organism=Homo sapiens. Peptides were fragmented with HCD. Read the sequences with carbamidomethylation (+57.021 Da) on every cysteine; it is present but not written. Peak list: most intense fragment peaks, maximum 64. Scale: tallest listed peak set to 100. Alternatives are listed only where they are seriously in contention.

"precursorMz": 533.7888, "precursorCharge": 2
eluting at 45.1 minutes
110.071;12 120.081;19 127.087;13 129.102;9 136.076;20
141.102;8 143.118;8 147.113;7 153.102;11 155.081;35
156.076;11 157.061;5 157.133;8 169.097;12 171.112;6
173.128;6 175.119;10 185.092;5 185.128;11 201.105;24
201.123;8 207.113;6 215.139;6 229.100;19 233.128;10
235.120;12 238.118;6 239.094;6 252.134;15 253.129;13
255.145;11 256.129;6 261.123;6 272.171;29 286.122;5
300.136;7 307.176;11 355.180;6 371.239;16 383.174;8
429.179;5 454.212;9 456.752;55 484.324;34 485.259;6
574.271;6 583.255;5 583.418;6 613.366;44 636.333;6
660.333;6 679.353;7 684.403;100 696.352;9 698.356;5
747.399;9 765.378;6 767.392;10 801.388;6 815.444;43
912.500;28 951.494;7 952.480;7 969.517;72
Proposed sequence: PGPMAELVPR - 0.99
PTMs: none
Monoisotopic mass: 1065.5641 Da
Precursor error: -1.0 ppm
Share of listed intensity explained: 64%
Backbone bonds with an ion: 9 of 9
Organism: Homo sapiens
Residues whose order the peaks leave open: none
Peak identities: {"a2": 127.087, "b2": 155.081, "y1": 175.119, "internal PM-CO": 201.105, "internal PM": 229.100, "b3": 252.134, "y2-NH3": 255.145, "y2": 272.171, "internal GPM": 286.122, "internal PMA": 300.136, "a4": 355.180, "y3": 371.239, "b4": 383.174, "internal PMAE": 429.179, "b5": 454.212, "y8^2+": 456.752, "y4": 484.324, "y9^2+": 485.259, "b6": 583.255, "y5": 613.366, "y6": 684.403, "y7": 815.444, "y8": 912.500, "y9": 969.517}